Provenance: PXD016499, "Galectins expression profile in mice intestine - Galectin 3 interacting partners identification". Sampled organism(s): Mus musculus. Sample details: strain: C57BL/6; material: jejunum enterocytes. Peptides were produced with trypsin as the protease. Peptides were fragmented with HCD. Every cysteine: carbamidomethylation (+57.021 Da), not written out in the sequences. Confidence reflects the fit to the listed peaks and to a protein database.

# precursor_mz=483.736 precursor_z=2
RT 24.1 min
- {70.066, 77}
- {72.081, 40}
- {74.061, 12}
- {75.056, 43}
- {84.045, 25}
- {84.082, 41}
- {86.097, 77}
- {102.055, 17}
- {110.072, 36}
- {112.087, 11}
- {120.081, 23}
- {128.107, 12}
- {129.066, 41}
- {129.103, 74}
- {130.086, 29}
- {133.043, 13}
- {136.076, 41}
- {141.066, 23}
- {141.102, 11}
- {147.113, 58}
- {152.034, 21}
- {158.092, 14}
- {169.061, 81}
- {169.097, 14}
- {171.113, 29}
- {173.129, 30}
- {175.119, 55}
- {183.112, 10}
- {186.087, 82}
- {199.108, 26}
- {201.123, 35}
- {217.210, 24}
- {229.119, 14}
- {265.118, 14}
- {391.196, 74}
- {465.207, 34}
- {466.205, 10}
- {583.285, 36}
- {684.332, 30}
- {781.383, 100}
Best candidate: GQPTSSFSR
Estimated confidence: 0.99
Calculated mass: 965.4567 Da | Intensity explained: 43% | Organism: Mus musculus | Measured neutral mass: 965.457 Da
Ions assigned:
70.07 Imm-P
74.06 Imm-T
84.05 Imm-Q-NH3
112.09 Imm-R-NH3
120.08 Imm-F
158.09 a2
169.06 b2-NH3
175.12 y1
186.09 b2
391.20 y7++
583.29 y5
684.33 y6
781.38 y7